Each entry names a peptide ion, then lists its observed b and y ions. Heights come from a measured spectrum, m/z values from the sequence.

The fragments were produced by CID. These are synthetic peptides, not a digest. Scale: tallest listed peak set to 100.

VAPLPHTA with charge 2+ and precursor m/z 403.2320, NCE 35
(171.113,7) b2
(318.179,100) y6 2+
(353.698,1) y7 2+
(381.250,1) b4
(425.214,3) y4
(635.351,23) y6

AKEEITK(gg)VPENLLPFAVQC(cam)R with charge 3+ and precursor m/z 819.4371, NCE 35
(439.221,12) y7 2+
(463.208,2) y3
(495.763,3) y8 2+
(562.277,3) y4
(571.309,3) b5
(620.333,1) b10 2+
(633.314,5) y5
(672.356,3) b6
(673.848,1) y11 2+
(677.354,2) b11 2+
(722.374,12) y12 2+
(733.896,14) b12 2+
(771.909,3) y13 2+
(780.382,4) y6
(790.438,100) b13 2+
(838.965,1) b14 2+
(877.435,89) y7
(892.977,2) y14 2+
(912.499,2) b15 2+
(914.494,3) b7
(943.501,2) y15 2+
(948.017,4) b16 2+
(990.519,9) y8
(997.552,4) b17 2+
(1013.563,16) b8
(1061.581,2) b18 2+
(1064.565,1) y17 2+
(1103.603,2) y9
(1129.086,2) y18 2+
(1217.646,1) y10
(1239.658,2) b10
(1443.741,2) y12
(1466.785,1) b12
(1579.869,4) b13

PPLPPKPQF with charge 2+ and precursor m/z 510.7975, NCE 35
(166.086,6) y1
(195.113,7) b2
(294.145,2) y2
(308.197,32) b3
(315.702,2) b6 2+
(357.203,52) y6 2+
(364.229,2) b7 2+
(391.198,27) y3
(405.250,10) b4
(413.745,6) y7 2+
(428.258,20) b8 2+
(462.271,16) y8 2+
(502.302,37) b5
(519.293,5) y4
(616.345,16) y5
(630.397,29) b6
(713.398,100) y6
(727.450,3) b7
(826.482,14) y7
(855.509,8) b8
(923.535,12) y8

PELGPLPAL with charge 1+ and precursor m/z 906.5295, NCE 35
(300.192,28) y3
(340.187,8) b3
(397.208,7) b4
(413.276,3) y4
(494.261,6) b5
(510.329,15) y5
(567.350,17) y6
(607.345,100) b6
(680.434,49) y7
(704.398,11) b7
(775.435,91) b8
(809.477,9) y8

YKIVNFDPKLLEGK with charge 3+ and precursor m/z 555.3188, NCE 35
(204.134,8) y2
(292.166,7) b2
(333.177,1) y3
(344.224,1) y6 2+
(383.218,3) b6 2+
(392.750,100) y7 2+
(405.250,4) b3
(440.732,3) b7 2+
(446.261,4) y4
(489.258,2) b8 2+
(504.318,4) b4
(523.798,5) y9 2+
(559.345,8) y5
(580.819,5) y10 2+
(630.353,18) y11 2+
(687.440,78) y6
(730.911,22) b12 2+
(750.943,4) y13 2+
(759.422,1) b13 2+
(765.429,2) b6
(784.493,6) y7
(880.456,61) b7
(899.520,2) y8

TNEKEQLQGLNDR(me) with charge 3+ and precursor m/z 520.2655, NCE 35
(189.135,3) y1
(216.098,11) b2
(266.148,1) y4 2+
(294.659,4) y5 2+
(304.162,3) y2
(345.140,7) b3
(358.688,17) y6 2+
(365.672,3) b6 2+
(415.230,12) y7 2+
(418.204,27) y3
(422.214,23) b7 2+
(473.235,1) b4
(479.259,2) y8 2+
(486.243,69) b8 2+
(514.754,21) b9 2+
(531.289,14) y4
(543.781,2) y9 2+
(571.296,10) b10 2+
(588.310,100) y5
(602.278,2) b5
(607.828,23) y10 2+
(628.318,3) b11 2+
(672.349,67) y11 2+
(685.831,2) b12 2+
(716.369,22) y6
(729.371,7) y12 2+
(730.337,12) b6
(829.453,2) y7
(843.421,16) b7
(971.479,2) b8

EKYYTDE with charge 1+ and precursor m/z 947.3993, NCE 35
(364.135,13) y3
(421.208,33) b3
(527.198,15) y4
(584.271,61) b4
(685.319,33) b5
(690.262,46) y5
(800.346,100) b6
(818.357,19) y6

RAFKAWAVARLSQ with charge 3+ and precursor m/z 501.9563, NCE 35
(147.076,6) y1
(228.146,2) b2
(234.108,6) y2
(252.158,1) b4 2+
(287.669,6) y5 2+
(337.203,5) y6 2+
(347.193,4) y3
(372.722,9) y7 2+
(375.214,10) b3
(380.716,44) b6 2+
(416.235,41) b7 2+
(465.769,42) b8 2+
(565.327,4) y10 2+
(574.331,100) y5
(579.338,15) b10 2+
(635.880,16) b11 2+
(638.862,3) y11 2+
(673.399,98) y6
(674.380,37) y12 2+
(679.396,65) b12 2+
(744.436,72) y7
(760.425,5) b6
(831.462,4) b7
(930.516,6) y8
(1001.553,2) y9

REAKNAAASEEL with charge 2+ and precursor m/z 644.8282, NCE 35
(261.145,5) y2
(286.151,4) b2
(335.685,1) b6 2+
(357.188,7) b3
(371.204,2) b7 2+
(390.187,2) y3
(406.722,4) b8 2+
(450.238,3) b9 2+
(477.219,7) y4
(485.283,17) b4
(502.256,1) y10 2+
(514.760,25) b10 2+
(548.256,11) y5
(566.778,3) y11 2+
(579.281,100) b11 2+
(599.326,14) b5
(619.293,6) y6
(670.363,16) b6
(690.330,4) y7
(741.400,33) b7
(804.373,3) y8
(812.437,50) b8
(899.469,11) b9
(932.468,3) y9
(1003.505,6) y10
(1028.512,16) b10

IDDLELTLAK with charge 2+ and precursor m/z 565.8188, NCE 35
(218.150,12) y2
(229.118,35) b2
(331.234,18) y3
(337.708,2) y6 2+
(344.145,42) b3
(394.250,2) y7 2+
(432.282,40) y4
(451.763,10) y8 2+
(457.229,24) b4
(509.277,14) y9 2+
(545.366,68) y5
(586.272,18) b5
(674.408,88) y6
(699.356,19) b6
(787.492,32) y7
(800.404,10) b7
(902.519,100) y8
(913.488,10) b8
(984.525,19) b9
(1017.546,36) y9

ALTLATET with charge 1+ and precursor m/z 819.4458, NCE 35
(286.176,5) b3
(399.260,7) b4
(421.193,2) y4
(470.297,33) b5
(534.277,7) y5
(571.345,37) b6
(635.325,12) y6
(700.388,100) b7